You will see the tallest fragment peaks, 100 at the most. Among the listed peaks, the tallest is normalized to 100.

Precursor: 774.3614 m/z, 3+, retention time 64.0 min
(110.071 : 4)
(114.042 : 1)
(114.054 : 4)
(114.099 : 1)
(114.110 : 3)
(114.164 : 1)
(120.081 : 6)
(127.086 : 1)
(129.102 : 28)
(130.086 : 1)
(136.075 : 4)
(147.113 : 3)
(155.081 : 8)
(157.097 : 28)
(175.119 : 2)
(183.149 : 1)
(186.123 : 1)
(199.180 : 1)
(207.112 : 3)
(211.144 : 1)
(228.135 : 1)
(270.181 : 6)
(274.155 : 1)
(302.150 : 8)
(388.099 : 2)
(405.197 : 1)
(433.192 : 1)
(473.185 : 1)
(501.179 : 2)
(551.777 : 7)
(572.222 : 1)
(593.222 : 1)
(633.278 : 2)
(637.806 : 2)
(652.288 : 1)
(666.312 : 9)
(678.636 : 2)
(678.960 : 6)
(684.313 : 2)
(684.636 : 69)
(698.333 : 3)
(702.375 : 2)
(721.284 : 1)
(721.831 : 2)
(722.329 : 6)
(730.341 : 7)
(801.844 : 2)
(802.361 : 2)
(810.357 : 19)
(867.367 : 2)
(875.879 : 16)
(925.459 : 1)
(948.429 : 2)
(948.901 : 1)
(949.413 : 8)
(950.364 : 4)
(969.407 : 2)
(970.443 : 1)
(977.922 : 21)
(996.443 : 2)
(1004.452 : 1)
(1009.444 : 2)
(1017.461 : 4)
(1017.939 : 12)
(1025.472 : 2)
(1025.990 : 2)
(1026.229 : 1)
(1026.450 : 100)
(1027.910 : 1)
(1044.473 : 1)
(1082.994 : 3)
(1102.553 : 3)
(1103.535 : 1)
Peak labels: 175.119: y1+ +R; 698.333: y7+; 1102.553: y10+ +FTR; 551.777: y10++; 637.806: y12++ +GD; 666.312: y13++ +G; 730.341: y14++ +Q; 810.357: y15++ +C(cam); 875.879: y16++ +M; 949.413: y17++ +F; 977.922: y18++ +G; 652.288: y18+++; 1026.450: y19++ +P; 684.636: y19+++; 1082.994: y20++ +I; 722.329: y20+++; 157.097: b1+ +(carb)-I; 270.181: b2+ +I; 721.831: y14-NH3++; 801.844: y15-NH3++; 867.367: y16-NH3++; 969.407: y18-NH3++; 1017.939: y19-NH3++; 129.102: a1+; 127.086: internal PG-CO; 155.081: internal PG; 183.149: internal IP-CO; 211.144: internal IP; 302.150: internal PGF; 433.192: internal PGFM; 593.222: internal PGFMC(cam); 721.284: internal PGFMC(cam)Q; 110.071: immonium H; 120.081: immonium F
Suggested sequence: (carb)-IIPGFMC(cam)QGGDFTRHNGTGGR
Probability: 85%
Formula: C97H149N33O30S2 | Share of listed intensity explained: 84% | Backbone bonds with an ion: 12 of 20 | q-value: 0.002 | Taxon: Mus musculus | Measured neutral mass: 2320.062 Da

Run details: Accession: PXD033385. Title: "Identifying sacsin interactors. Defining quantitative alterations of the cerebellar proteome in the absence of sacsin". Species listed for the study: Homo sapiens and Mus musculus. The sample: strain: C57BL/6; material: cerebellum; genotype: Sacs knockout; extract: whole tissue lysate (8 M urea); method: Orbitrap Exploris 480. The digesting enzyme was trypsin. Peptides were fragmented with HCD.